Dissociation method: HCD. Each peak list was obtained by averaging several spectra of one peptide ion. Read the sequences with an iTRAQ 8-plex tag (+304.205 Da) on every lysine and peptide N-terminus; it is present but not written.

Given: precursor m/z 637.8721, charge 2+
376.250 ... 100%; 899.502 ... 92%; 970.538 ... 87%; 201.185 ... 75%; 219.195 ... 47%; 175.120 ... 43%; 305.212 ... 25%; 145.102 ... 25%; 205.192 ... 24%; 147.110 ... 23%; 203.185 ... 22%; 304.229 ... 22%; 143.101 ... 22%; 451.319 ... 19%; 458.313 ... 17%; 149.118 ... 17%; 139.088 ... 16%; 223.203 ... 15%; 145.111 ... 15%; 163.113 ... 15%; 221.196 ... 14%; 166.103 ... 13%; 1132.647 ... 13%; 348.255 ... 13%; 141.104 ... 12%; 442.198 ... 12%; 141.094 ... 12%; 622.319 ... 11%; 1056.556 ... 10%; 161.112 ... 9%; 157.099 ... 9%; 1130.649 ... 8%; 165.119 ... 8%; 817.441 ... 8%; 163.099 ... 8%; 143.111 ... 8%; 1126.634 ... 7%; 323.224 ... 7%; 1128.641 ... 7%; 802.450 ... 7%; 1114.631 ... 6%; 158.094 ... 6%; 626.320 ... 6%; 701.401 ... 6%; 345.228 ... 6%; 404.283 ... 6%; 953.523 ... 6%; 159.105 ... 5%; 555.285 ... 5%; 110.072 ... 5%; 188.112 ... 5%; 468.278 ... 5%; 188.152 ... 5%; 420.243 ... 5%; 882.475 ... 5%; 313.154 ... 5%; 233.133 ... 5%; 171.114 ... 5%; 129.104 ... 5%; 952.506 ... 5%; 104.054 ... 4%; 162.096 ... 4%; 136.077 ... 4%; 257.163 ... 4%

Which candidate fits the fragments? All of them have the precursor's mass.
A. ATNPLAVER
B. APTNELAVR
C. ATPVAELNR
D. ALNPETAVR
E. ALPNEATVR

APTNELAVR, option B. b and y ions with a match: 3 for A, 8 for B, 4 for C, 4 for D and 3 for E.

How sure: very strong
Annotated peaks:
158.09: y1-NH3
175.12: y1
257.16: y2-NH3
305.21: tag ion
313.15: int(PTN)
345.23: y3
348.26: a1
376.25: b1
442.20: int(PTNE)
458.31: y4
555.29: int(PTNEL)
626.32: int(PTNELA)
701.40: y6
802.45: y7
817.44: b5
882.48: y8-NH3
899.50: y8